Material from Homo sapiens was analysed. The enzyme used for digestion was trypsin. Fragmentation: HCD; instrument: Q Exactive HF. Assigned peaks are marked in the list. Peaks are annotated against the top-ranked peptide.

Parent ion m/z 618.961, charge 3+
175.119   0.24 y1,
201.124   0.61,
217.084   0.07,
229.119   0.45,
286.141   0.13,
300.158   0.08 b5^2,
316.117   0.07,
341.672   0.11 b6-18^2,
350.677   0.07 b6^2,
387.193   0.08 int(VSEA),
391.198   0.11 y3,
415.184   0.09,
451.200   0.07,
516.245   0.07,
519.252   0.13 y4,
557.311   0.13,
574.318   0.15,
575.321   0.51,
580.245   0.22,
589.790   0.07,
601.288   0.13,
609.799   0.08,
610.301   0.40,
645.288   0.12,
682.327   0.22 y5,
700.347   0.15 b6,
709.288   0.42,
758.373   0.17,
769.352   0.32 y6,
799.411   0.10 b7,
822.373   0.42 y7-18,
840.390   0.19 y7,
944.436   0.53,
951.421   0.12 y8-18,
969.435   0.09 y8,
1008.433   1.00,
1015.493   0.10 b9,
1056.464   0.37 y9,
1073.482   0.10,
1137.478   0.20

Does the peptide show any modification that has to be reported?
Yes. Mods: oxidation on M5.

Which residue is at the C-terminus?
Arginine, written R.

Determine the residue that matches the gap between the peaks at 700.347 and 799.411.
The observed gap, 99.064, agrees with the residue mass of valine (V), 99.068.

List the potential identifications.
* RPPTM[Oxidation]TVSEASYQSER (confident)